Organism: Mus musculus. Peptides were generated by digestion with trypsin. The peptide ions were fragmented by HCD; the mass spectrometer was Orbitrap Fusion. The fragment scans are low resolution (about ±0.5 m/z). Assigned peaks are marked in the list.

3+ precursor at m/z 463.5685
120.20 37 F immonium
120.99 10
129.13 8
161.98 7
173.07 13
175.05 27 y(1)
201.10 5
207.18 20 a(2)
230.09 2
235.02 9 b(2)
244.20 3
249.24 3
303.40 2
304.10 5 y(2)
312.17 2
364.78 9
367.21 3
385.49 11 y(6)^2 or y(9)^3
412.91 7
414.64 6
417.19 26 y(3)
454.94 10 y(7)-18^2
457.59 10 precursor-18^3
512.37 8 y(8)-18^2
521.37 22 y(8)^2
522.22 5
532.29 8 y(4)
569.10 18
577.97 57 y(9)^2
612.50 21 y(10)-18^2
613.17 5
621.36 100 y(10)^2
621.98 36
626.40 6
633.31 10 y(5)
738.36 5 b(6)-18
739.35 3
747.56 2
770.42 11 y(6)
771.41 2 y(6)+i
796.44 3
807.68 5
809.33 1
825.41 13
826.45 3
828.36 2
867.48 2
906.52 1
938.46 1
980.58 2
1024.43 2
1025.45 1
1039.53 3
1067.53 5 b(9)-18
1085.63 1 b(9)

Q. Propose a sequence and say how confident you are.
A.
1) FSIDRHTDLER	99%